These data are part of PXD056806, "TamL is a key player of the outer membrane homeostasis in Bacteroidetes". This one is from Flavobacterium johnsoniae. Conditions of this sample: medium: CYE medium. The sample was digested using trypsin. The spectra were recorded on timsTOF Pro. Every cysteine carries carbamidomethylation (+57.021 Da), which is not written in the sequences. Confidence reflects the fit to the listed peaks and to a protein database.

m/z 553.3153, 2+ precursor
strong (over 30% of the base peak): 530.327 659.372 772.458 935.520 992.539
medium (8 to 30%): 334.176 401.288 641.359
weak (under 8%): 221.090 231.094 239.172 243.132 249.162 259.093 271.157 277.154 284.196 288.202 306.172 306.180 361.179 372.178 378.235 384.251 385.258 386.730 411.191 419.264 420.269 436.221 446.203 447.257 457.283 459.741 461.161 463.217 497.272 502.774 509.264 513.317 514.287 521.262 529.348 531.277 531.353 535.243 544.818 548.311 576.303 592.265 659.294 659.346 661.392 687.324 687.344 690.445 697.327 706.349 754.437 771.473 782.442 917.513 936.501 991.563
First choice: YGLLELELR
Match confidence: toss-up
Could also be: YGLLLEELR (long shot)
These differ by one swap of neighbours.
Precursor neutral mass: 1104.616 Da
Identified fragments for the leading candidate: 221.090 b2, 243.132 LE internal, 284.196 GLL internal, 288.202 y2, 306.180 a3, 334.176 b3, 372.178 ELE internal, 386.730 y6 2+, 419.264 a4, 447.257 b4, 530.327 y4, 576.303 b5, 641.359 y5-H2O, 659.372 y5, 754.437 y6-H2O, 772.458 y6